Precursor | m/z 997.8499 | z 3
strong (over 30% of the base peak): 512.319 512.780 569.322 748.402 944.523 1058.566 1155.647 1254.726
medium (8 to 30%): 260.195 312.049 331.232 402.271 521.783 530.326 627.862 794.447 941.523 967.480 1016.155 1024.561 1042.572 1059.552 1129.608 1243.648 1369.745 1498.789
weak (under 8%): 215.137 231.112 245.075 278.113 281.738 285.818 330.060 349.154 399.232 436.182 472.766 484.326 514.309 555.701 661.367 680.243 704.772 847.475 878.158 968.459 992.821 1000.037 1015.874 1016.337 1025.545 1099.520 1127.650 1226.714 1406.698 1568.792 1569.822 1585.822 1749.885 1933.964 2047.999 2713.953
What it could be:
* [Formyl]-TIRIPGGAFTLVDESYNANPVSMQAALK (70%)
Assigned peaks:
a2 215.14
internal DE 245.08
y2 260.20
internal YN 278.11
y3 331.23
b3 399.23
y4 402.27
internal SYNA 436.18
y9^2 472.77
a4 484.33
b4 512.32
b10-H2O^2 512.78
b10^2 521.78
y5 530.33
b11-H2O^2 569.32
b12^2 627.86
y6 661.37
y7 748.40
b8 794.45
y8 847.48
b9 941.52
y9 944.52
b18^2 967.48
b10-H2O 1024.56
b10-NH3 1025.55
b10 1042.57
y10 1058.57
a11 1127.65
y11 1129.61
b11 1155.65
y12 1243.65
b12 1254.73
b13 1369.75
y13 1406.70
b14 1498.79
b15-NH3 1568.79
b15 1585.82
b18 1933.96
b19 2048.00

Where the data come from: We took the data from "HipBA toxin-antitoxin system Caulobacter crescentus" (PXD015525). The sample was prepared from Caulobacter vibrioides NA1000. Experimental condition: strain: NA1000; material: cells; genotype: wild type; time: exponential phase; medium: PYE; extract: SCX fraction, IMAC phosphopeptide enrichment. The digest was prepared with trypsin. Fragment spectra were generated by HCD and measured on Q Exactive.